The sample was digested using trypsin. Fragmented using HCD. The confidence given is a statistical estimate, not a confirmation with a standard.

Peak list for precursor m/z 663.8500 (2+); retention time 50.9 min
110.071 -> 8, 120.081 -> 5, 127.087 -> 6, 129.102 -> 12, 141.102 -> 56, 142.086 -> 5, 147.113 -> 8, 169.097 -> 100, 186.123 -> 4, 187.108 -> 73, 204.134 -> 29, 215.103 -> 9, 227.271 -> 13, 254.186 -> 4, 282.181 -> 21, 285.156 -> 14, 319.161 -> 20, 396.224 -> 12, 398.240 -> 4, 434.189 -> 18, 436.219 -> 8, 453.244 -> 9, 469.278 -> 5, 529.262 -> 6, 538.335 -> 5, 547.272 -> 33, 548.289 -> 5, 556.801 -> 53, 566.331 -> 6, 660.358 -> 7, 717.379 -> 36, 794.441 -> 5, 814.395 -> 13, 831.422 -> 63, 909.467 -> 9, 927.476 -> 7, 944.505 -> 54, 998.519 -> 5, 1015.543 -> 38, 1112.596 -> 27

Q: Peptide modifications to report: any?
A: Nope.

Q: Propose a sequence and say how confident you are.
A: DVPAINGILDDGK (confidence 99%)

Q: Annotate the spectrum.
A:
147.113 y1 +K
204.134 y2 +G
319.161 y3 +D
434.189 y4 +D
547.272 y5 +L
660.358 y6 +I
717.379 y7 +G
831.422 y8 +N
944.505 y9 +I
1015.543 y10 +A
1112.596 y11 +P
556.801 y11^2+
215.103 b2 +DV
129.102 y1-H2O
186.123 y2-H2O
529.262 y5-H2O
814.395 y8-NH3
927.476 y9-NH3
998.519 y10-NH3
548.289 y11-NH3^2+
187.108 a2
141.102 internal PA-CO
169.097 internal PA
282.181 internal PAI
285.156 internal ING
396.224 internal PAIN
398.240 internal INGI
453.244 internal PAING
566.331 internal PAINGI